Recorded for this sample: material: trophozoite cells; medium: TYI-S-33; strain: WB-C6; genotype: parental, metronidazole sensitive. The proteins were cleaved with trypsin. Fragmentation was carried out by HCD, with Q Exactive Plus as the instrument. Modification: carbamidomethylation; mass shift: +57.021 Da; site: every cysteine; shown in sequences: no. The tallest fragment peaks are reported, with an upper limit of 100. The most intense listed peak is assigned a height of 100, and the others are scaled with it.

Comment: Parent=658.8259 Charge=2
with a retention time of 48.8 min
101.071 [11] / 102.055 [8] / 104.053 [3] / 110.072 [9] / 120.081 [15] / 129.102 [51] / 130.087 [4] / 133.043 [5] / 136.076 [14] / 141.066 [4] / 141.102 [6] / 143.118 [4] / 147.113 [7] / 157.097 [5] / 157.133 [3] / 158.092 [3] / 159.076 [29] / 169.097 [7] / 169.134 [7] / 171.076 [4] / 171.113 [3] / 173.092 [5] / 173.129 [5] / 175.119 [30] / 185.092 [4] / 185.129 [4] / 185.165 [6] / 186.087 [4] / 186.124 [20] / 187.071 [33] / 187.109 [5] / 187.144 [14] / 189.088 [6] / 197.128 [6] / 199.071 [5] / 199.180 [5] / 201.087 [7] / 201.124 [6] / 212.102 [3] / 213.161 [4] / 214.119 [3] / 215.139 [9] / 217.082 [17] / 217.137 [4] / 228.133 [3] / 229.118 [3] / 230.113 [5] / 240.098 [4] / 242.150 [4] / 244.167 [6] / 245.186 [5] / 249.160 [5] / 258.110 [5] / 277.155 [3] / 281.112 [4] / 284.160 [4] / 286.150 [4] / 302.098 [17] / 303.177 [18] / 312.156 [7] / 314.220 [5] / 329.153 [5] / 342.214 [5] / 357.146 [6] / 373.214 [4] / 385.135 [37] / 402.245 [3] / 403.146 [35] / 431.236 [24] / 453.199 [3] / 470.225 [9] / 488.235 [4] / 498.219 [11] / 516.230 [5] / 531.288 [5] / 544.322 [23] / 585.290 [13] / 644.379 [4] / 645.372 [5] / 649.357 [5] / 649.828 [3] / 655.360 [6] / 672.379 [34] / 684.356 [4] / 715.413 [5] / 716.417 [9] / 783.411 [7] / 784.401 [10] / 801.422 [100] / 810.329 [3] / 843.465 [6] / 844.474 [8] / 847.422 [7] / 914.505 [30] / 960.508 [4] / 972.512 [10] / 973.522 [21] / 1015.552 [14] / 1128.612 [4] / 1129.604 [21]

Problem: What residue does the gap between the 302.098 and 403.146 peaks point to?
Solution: The observed gap, 101.048, agrees with the residue mass of threonine (T), 101.048.

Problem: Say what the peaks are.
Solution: 175.119 y1; 303.177 y2; 431.236 y3; 544.322 y4; 672.379 y5; 801.422 y6; 914.505 y7; 1015.552 y8; 187.071 b2; 302.098 b3; 403.146 b4; 516.230 b5; 158.092 y1-NH3; 286.150 y2-NH3; 783.411 y6-H2O; 784.401 y6-NH3; 385.135 b4-H2O; 498.219 b5-H2O; 159.076 a2; 488.235 a5; 187.144 int(TI-CO); 189.088 int(DT-CO); 197.128 int(TI-H2O); 199.071 int(DT-H2O); 215.139 int(TI); 217.082 int(DT); 230.113 int(EQ-CO); 240.098 int(EQ-H2O); 242.150 int(QL); 258.110 int(EQ); 101.071 immonium Q; 102.055 immonium E

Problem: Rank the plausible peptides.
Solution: DADTIEQLQQR [secure, 99%]
Likely co-fragmented peptide: GKGVEQALENIR (2+), giving 186.124 b2; 342.214 b4; 402.245 y3; 531.288 y4; 715.413 y6; 843.465 y7; 972.512 y8